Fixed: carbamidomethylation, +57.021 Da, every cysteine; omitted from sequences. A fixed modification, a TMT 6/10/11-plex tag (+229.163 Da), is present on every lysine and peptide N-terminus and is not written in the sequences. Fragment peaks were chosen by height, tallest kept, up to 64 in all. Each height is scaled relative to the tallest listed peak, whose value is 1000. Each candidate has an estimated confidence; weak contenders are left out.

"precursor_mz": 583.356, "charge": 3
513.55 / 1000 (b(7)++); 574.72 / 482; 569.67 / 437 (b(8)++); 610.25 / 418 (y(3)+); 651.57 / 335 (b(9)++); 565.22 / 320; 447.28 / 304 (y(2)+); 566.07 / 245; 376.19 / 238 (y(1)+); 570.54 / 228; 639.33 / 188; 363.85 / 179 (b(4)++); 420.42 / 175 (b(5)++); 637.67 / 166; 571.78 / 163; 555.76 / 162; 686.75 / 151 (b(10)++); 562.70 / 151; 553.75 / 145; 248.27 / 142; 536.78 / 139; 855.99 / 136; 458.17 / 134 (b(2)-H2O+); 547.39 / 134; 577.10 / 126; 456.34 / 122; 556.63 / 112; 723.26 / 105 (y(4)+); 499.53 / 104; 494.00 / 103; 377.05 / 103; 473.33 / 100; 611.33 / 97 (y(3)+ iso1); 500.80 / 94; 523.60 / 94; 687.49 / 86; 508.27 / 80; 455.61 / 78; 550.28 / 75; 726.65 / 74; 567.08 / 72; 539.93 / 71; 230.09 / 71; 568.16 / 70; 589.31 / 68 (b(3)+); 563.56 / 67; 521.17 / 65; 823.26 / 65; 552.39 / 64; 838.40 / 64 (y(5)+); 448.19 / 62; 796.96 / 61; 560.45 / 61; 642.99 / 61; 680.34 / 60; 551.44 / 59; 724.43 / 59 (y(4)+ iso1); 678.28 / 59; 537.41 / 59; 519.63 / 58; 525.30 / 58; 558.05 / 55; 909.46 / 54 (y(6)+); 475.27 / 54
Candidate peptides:
1. VFLHLADIYAK [99%]
Mods: only the fixed ones
Elemental formula: C79[13C]8H136N16[15N]2O19
Intensity explained: 41%
Bond coverage: 8 of 10
Species: Homo sapiens

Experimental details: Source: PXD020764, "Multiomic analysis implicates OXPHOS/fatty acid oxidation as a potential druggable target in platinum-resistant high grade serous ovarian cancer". Organism(s): Homo sapiens. The proteins underwent trypsin digestion. Mass spectrometer Orbitrap Fusion, fragmentation CID. Low-resolution MS/MS; allow 0.5 m/z on fragment masses.